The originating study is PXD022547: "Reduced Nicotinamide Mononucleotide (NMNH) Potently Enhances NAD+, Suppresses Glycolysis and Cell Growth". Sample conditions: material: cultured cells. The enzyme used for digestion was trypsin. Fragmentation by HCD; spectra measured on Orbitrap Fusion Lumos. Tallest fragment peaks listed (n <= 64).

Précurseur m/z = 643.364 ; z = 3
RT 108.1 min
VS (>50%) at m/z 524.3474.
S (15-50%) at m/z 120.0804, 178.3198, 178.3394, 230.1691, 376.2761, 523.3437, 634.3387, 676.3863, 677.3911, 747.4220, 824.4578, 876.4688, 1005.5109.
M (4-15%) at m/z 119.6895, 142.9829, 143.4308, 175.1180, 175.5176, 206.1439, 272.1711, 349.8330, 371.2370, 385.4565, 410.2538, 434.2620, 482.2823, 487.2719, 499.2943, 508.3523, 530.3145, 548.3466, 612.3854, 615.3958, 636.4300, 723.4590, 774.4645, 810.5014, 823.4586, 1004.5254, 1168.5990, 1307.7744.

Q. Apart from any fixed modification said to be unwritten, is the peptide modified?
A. Yes (a TMT 6/10/11-plex tag on the N-terminus and a TMT 6/10/11-plex tag on K13).

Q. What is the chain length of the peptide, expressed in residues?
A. Its length is 13 residues.

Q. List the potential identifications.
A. {"[+229.1629]-AADFIEELSSLFK[+229.1629]": "99%"}

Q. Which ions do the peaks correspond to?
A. 523.3437 y2; 120.0804 imm F; 634.3387 b4; 1005.5109 b7; 876.4688 b6; 376.2761 y1; 747.4220 b5; 230.1691 intact tag; 487.2719 b3; 810.5014 y5; 636.4300 y3; 723.4590 y4

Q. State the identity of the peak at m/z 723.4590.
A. m/z 723.4590 is due to y4, that is, the last 4 residues (SLFK), charge 1+.

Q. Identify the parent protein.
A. Myopalladin (MYPN, Q86TC9), residues 154 to 166.

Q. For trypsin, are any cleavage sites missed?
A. No.